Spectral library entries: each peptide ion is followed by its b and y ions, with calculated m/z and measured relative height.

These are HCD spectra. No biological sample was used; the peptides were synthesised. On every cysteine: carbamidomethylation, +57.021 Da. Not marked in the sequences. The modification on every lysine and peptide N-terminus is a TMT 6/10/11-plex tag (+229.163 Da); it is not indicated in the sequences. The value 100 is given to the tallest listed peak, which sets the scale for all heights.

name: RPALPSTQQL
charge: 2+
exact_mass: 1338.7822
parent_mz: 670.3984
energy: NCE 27
x: [260.1605, 386.2713, 388.2191, 426.2687, 476.7925, 540.8218, 554.3612, 604.8511, 667.4453, 673.3515, 786.4356, 851.5300, 952.5778, 954.5255, 1080.6364]
relInt: [13, 13, 3, 3, 3, 27, 2, 100, 24, 21, 2, 3, 6, 8, 16]
label: ["y2", "b1", "y3", "b6++", "b7++", "b8++", "b3", "b9++", "b4", "y6", "y7", "b6", "b7", "y9", "b8"]

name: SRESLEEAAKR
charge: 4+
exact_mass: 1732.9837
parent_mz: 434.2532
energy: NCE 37
x: [175.1190, 237.1553, 266.6920, 301.6766, 302.2106, 317.2022, 337.7292, 345.1926, 401.7346, 402.2505, 466.2560, 466.7718, 473.2702, 520.6313, 523.3138, 530.7772, 566.2958, 566.8298, 601.8144, 603.4139, 631.3511, 689.3780, 931.5046, 1060.5472, 1131.5844, 1202.6215]
relInt: [72, 22, 4, 12, 7, 7, 80, 12, 21, 59, 69, 100, 2, 61, 34, 93, 38, 38, 17, 2, 20, 5, 4, 3, 2, 4]
label: ["y1", "b2++", "y2++", "b3++", "y3++", "b1", "y4++", "b4++", "b5++", "y5++", "b6++", "y6++", "y10+++", "b10+++", "y7++", "b7++", "b8++", "y8++", "b9++", "y3", "y9++", "b4", "b6", "b7", "b8", "b9"]

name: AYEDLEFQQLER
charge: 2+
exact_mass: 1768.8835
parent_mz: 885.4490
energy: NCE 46
x: [175.1190, 301.2073, 304.1616, 417.2456, 464.2707, 545.3042, 593.3132, 673.3628, 708.3402, 820.4312, 821.4243, 949.4738, 950.4669, 1062.5579, 1097.5353, 1177.5848]
relInt: [48, 44, 6, 5, 18, 3, 16, 2, 100, 9, 22, 2, 26, 7, 2, 1]
label: ["y1", "b1", "y2", "y3", "b2", "y4", "b3", "y5", "b4", "y6", "b5", "y7", "b6", "y8", "b7", "y9"]

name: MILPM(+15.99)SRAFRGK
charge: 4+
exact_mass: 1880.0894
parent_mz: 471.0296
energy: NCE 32
x: [321.8732, 350.8839, 361.2107, 404.2556, 433.2972, 474.2948, 483.6071, 587.3788]
relInt: [9, 18, 27, 9, 18, 100, 9, 64]
label: ["y6+++", "y7+++", "b1", "y5++", "y2", "b2", "b10+++", "b3"]

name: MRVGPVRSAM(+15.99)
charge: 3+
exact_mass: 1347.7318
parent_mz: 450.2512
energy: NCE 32
x: [166.0532, 237.0903, 259.1595, 308.6938, 337.2045, 338.6760, 361.2107, 435.2651, 517.3118, 579.2919, 592.3502, 676.3447, 733.3661]
relInt: [100, 13, 70, 8, 23, 15, 25, 47, 17, 21, 77, 38, 40]
label: ["y1", "y2", "b2++", "b3++", "b4++", "y6++", "b1", "b6++", "b2", "y5", "b9++", "y6", "y7"]

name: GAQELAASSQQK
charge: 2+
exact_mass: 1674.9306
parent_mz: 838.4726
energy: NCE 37
x: [287.1917, 358.2288, 376.2757, 486.2874, 504.3343, 615.3300, 632.3929, 719.4249, 728.4140, 799.4511, 806.4570, 870.4882, 877.4941, 948.5312, 957.5203, 1044.5522, 1061.6152, 1172.6108, 1190.6578, 1300.6694, 1318.7164, 1389.7535]
relInt: [24, 36, 56, 36, 32, 100, 16, 28, 56, 64, 56, 40, 44, 44, 24, 16, 36, 16, 16, 12, 16, 8]
label: ["b1", "b2", "y1", "b3", "y2", "b4", "y3", "y4", "b5", "b6", "y5", "b7", "y6", "y7", "b8", "b9", "y8", "b10", "y9", "b11", "y10", "y11"]